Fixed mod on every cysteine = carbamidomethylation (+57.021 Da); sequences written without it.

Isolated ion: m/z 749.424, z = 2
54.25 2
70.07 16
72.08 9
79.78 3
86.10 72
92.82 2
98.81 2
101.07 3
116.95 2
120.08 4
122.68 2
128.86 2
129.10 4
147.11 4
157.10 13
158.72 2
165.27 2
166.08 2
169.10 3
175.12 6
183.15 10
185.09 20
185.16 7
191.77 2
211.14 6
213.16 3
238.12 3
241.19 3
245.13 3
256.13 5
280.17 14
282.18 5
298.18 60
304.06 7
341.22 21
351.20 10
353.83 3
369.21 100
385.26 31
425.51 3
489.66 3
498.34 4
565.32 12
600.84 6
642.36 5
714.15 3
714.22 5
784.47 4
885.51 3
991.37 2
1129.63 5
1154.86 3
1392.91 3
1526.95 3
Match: SPIAPFTGQTIPLR
How sure: confident, 99%
Lower-ranked matches: n/a
Chemical formula: C69H112N18O19
Monoisotopic mass: 1496.8351 Da
Matched intensity: 81%
Bond coverage: 8 of 13
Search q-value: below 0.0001
Taxon: Cryptococcus neoformans
Measured neutral mass: 1496.833 Da
Fragment matches:
- 175.12: y1
- 385.26: y3
- 498.34: y4
- 784.47: y7
- 885.51: y8
- 1129.63: y10
- 565.32: y10^2
- 600.84: y11^2
- 185.09: b2
- 298.18: b3
- 369.21: b4
- 280.17: b3-H2O
- 351.20: b4-H2O
- 157.10: a2
- 341.22: a4
- 169.10: AP internal
- 183.15: PI-CO internal
- 211.14: PI internal
- 245.13: PF internal
- 282.18: PIA internal
- 70.07: immonium P
- 86.10: immonium L/I
- 101.07: immonium Q
- 120.08: immonium F

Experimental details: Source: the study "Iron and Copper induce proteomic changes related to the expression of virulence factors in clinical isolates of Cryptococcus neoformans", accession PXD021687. Source species: Cryptococcus neoformans VNI. Sample conditions: strain: clinical isolate 2807 (VNI); material: cytoplasmic protein extract of yeast cells; medium: minimal medium. The proteins were cleaved with trypsin. The instrument in this experiment was Q Exactive HF.